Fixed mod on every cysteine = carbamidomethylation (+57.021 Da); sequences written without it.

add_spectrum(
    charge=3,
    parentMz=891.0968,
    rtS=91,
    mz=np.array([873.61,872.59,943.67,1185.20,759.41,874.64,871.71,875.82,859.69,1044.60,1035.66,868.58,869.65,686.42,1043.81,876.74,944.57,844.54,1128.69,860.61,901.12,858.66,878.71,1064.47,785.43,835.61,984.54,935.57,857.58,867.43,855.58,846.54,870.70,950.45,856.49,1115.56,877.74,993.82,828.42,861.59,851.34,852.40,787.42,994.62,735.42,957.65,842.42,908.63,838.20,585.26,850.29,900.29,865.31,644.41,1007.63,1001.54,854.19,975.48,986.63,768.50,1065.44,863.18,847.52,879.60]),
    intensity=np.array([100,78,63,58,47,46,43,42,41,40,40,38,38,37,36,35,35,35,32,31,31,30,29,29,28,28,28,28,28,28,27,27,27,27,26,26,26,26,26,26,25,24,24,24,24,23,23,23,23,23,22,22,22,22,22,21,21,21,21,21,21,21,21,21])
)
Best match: NANDGISIAQTTEGALNEIN(deam)NNLQR
Probability correct: 0.55
Other candidates: NANDGISIAQTTEGALNEINN(deam)NLQR (0.15); NANDGISIAQTTEGALNEINNN(deam)LQR (0.10)
The fragments leave the site open.
Neutral mass: 2670.269 Da
Ions assigned for the leading candidate:
- 644.41: y5
- 759.41: y6
- 872.59: y7
- 1001.54: y8
- 1115.56: y9
- 844.54: y15 2+
- 908.63: y16 2+
- 585.26: b6
- 785.43: b8
- 984.54: b10
- 1128.69: b22 2+
- 1185.20: b23 2+

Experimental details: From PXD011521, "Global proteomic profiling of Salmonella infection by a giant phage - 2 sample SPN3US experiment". The proteins were cleaved with trypsin. These spectra were measured on LTQ Orbitrap Velos. MS2 resolution: low (0.5 m/z tolerance).